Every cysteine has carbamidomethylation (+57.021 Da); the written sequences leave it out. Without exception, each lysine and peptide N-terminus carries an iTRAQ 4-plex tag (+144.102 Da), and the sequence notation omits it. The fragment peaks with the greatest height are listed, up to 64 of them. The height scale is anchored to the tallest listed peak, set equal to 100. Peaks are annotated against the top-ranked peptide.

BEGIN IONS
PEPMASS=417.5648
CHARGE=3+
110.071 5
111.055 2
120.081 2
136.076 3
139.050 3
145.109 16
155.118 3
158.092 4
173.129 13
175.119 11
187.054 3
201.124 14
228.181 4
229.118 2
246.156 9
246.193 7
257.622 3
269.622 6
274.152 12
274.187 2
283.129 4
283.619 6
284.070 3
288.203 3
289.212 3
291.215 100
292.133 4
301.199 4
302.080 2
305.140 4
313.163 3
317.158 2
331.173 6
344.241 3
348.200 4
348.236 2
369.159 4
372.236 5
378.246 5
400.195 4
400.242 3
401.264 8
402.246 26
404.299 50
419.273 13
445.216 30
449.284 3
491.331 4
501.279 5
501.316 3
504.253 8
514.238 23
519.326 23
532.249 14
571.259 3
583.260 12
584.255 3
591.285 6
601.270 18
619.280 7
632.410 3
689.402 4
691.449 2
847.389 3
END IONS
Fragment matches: 291.215 (y1); 404.299 (y2); 519.326 (y3); 632.410 (y4); 274.152 (b1); 331.173 (b2); 445.216 (b3); 532.249 (b4); 619.280 (b5); 847.389 (b7); 274.187 (y1-NH3); 501.316 (y3-H2O); 313.163 (b2-H2O); 514.238 (b4-H2O); 601.270 (b5-H2O); 246.156 (a1); 504.253 (a4); 591.285 (a5); 173.129 (internal SL-CO); 201.124 (internal SL); 229.118 (internal LD); 145.109 (whole tag)
Sequences that fit:
#1 EGNSSLDIK [very strong, 99%]
Modifications: only the fixed ones; Elemental formula: C47[13C]6H91N13[15N]2O19; Share of listed intensity explained: 64%; Bonds covered: 8 of 8; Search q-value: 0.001; Protein's organism: Mus musculus

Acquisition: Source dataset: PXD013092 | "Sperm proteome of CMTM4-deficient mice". This one is from Mus musculus. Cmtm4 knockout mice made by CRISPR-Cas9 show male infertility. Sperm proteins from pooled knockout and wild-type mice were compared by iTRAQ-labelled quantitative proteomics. The sample: material: sperm; itraq mix: Cmtm4 knockout and wild type. Proteins were digested with trypsin. Instrument = Q Exactive.